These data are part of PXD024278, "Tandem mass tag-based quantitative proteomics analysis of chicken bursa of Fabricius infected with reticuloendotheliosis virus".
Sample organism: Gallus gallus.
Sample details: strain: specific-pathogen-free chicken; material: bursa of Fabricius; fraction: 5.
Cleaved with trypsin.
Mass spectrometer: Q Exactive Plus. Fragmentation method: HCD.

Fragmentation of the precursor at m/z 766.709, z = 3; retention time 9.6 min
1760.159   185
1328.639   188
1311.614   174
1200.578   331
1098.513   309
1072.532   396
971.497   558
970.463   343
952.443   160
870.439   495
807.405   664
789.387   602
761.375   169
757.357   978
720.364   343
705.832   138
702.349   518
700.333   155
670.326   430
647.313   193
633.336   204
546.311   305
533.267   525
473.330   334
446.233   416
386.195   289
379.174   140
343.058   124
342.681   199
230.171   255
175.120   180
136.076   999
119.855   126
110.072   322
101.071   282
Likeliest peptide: [TMT6plex]-GSTASSSYQQTTISHSPSSR (confidence 0.99)
PTMs: a TMT 6/10/11-plex tag on the N-terminus | Theoretical neutral mass: 2297.1087 Da | Intensity explained: 83% | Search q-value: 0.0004 | Measured neutral mass: 2297.105 Da | Order not shown by the fragments: G1-A4, P17-S19
Ion assignments: 101.071 (immonium Q), 110.072 (immonium H), 136.076 (immonium Y), 175.120 (y1), 230.171 (tag ion), 446.233 (y4), 533.267 (y5), 546.311 (b4), 633.336 (b5), 670.326 (y6), 702.349 (b6-H2O), 720.364 (b6), 757.357 (y7), 789.387 (b7-H2O), 807.405 (b7), 870.439 (y8), 952.443 (b8-H2O), 970.463 (b8), 971.497 (y9), 1072.532 (y10), 1098.513 (b9), 1200.578 (y11), 1311.614 (y12-NH3), 1328.639 (y12)